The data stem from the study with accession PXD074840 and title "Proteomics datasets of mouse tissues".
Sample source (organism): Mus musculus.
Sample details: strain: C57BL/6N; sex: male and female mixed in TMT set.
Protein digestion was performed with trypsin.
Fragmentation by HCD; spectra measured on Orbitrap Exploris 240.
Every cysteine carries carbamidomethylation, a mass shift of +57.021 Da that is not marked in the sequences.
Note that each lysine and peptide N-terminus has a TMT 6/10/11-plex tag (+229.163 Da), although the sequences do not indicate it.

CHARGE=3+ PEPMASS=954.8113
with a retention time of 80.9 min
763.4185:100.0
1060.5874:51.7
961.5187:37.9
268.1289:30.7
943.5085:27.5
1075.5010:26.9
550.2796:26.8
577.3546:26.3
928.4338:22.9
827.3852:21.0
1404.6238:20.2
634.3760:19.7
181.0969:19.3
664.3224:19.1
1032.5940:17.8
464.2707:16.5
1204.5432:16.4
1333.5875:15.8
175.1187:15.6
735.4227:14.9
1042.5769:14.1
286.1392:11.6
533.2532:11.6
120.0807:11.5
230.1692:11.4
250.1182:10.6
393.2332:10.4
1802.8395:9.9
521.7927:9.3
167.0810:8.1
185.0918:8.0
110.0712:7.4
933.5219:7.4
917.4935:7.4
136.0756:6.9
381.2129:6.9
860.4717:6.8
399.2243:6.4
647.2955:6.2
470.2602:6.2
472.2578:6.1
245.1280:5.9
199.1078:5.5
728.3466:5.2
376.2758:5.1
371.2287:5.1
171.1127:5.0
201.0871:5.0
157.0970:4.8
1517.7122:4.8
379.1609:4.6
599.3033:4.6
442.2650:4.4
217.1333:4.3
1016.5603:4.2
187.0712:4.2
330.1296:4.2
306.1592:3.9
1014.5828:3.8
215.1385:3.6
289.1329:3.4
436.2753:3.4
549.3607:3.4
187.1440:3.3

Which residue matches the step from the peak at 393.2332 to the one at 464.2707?
The gap is 71.0375, which matches alanine (A), residue mass 71.0371.

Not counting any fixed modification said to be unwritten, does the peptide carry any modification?
The answer is no.

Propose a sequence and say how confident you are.
1. YAIGEPTVPSTLAEEFTYNPFMR: 0.99

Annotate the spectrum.
120.0807 -> F immonium; 136.0756 -> Y immonium; 157.0970 -> PS-CO internal; 167.0810 -> PS-H2O internal; 171.1127 -> IG internal; 175.1187 -> y1; 181.0969 -> PT-H2O internal; 185.0918 -> PS internal; 187.0712 -> GE internal; 187.1440 -> TL-CO internal; 199.1078 -> PT internal; 201.0871 -> AE internal; 215.1385 -> TL internal; 217.1333 -> PF-CO internal; 230.1692 -> tag ion; 245.1280 -> PF internal; 268.1289 -> PST-H2O internal; 286.1392 -> PST internal; 289.1329 -> y2-NH3; 306.1592 -> y2; 330.1296 -> AEE internal; 379.1609 -> TYN internal; 393.2332 -> b1; 399.2243 -> PSTL internal; 436.2753 -> a2; 464.2707 -> b2; 470.2602 -> PSTLA internal; 533.2532 -> y4-NH3; 549.3607 -> a3; 550.2796 -> y4; 577.3546 -> b3; 599.3033 -> PSTLAE internal; 634.3760 -> b4; 647.2955 -> y5-NH3; 664.3224 -> y5; 735.4227 -> a5; 763.4185 -> b5; 827.3852 -> y6; 860.4717 -> b6; 928.4338 -> y7; 933.5219 -> a7; 943.5085 -> b7-H2O; 961.5187 -> b7; 1032.5940 -> a8; 1042.5769 -> b8-H2O; 1060.5874 -> b8; 1075.5010 -> y8; 1204.5432 -> y9; 1333.5875 -> y10; 1404.6238 -> y11; 1517.7122 -> y12; 1802.8395 -> y15

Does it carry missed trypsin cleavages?
Count: 0.

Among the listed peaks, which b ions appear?
b1, b2, b3, b4, b5, b6, b7 and b8.

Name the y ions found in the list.
y1, y2, y4, y5, y6, y7, y8, y9, y10, y11, y12 and y15.